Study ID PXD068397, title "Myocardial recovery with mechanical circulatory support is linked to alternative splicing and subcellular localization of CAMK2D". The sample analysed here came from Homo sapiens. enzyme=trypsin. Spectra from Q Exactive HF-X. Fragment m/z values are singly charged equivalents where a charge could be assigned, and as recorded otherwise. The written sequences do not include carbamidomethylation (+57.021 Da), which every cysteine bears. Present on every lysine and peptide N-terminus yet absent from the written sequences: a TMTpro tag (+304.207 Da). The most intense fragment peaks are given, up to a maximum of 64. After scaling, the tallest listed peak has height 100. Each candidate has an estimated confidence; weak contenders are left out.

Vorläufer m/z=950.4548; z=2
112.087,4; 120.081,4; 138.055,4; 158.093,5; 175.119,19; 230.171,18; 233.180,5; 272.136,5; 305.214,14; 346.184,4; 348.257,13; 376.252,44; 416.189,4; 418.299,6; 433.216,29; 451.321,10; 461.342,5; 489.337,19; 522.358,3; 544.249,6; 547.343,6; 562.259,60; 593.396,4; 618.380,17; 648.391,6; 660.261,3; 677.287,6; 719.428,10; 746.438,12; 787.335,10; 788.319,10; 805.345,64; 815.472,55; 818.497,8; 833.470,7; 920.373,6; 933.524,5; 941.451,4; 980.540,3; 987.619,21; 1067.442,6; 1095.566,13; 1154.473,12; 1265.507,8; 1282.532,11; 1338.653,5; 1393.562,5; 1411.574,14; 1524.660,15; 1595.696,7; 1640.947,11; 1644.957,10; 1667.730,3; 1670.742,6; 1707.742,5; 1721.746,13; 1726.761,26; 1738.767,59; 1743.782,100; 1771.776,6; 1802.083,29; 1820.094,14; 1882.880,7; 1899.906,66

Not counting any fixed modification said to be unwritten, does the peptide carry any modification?
No, none.

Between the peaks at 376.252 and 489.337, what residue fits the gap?
The distance between the peaks is 113.085, which fits the residue mass of leucine or isoleucine (L/I), 113.084.

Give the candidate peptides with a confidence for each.
AIEQSFDQDESGNR, probability 99%

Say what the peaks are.
175.119 = y1 +R; 346.184 = y3 +GN; 433.216 = y4 +S; 562.259 = y5 +E; 677.287 = y6 +D; 805.345 = y7 +Q; 920.373 = y8 +D; 1067.442 = y9 +F; 1154.473 = y10 +S; 1282.532 = y11 +Q; 1411.574 = y12 +E; 1524.660 = y13 +I; 376.252 = b1 +A; 489.337 = b2 +I; 618.380 = b3 +E; 746.438 = b4 +Q; 833.470 = b5 +S; 980.540 = b6 +F; 1095.566 = b7 +D; 1338.653 = b9 +QD; 158.093 = y1-NH3; 272.136 = y2-NH3; 416.189 = y4-NH3; 544.249 = y5-H2O; 660.261 = y6-NH3; 787.335 = y7-H2O; 788.319 = y7-NH3; 1265.507 = y11-NH3; 1393.562 = y12-H2O; 348.257 = a1; 461.342 = a2; 941.451 = precursor-H2O++; 1899.906 = precursor; 112.087 = imm R-NH3; 120.081 = imm F; 305.214 = cleaved tag

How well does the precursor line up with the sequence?
m/z (calc) = 950.4538; error = +1.0 ppm.

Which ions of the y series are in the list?
y1, y3, y4, y5, y6, y7, y8, y9, y10, y11, y12 and y13.

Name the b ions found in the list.
b1, b2, b3, b4, b5, b6, b7 and b9.